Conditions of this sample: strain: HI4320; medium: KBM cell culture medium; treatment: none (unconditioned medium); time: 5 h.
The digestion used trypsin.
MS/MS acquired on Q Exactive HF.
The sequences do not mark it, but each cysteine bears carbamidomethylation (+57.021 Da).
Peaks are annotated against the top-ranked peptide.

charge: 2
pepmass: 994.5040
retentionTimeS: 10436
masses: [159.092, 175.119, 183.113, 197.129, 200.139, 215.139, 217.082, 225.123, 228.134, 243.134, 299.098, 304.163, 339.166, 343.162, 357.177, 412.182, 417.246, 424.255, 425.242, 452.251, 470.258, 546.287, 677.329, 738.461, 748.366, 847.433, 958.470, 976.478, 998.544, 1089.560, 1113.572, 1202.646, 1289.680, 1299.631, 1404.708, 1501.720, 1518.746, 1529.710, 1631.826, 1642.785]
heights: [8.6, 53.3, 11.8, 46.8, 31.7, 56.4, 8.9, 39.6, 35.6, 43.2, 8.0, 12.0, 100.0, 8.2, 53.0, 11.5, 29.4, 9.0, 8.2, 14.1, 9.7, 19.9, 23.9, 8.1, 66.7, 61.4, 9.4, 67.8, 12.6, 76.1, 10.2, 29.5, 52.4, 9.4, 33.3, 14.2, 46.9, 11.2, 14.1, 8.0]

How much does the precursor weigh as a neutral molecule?
It comes to 1986.993 Da, via (m/z − 1.00728) × 2.

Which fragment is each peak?
b3-H2O (339.166); y9 (1089.560); y8 (976.478); y6 (748.366); y7 (847.433); a2 (215.139); y1 (175.119); b3 (357.177); y11 (1289.680); y13 (1518.746); b2 (243.134); b2-H2O (225.123); internal LN (228.134); y12 (1404.708); internal LN-CO (200.139); y10 (1202.646); y3 (417.246); y5 (677.329); y4 (546.287); y13-NH3 (1501.720); y14 (1631.826); b4-H2O (452.251); y2 (304.163); b4 (470.258); y8-H2O (958.470); internal LND (343.162)

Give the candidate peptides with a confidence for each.
ELNLNDSLLEVAMELER - near certain, 99%

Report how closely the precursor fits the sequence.
Using the theoretical m/z of 994.5039, one obtains an error of +0.1 ppm.

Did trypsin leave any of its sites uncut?
Missed cleavages: none.

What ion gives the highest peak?
That's b3-H2O at m/z 339.166, in other words the first 3 residues (ELN), charge 1+ after loss of water.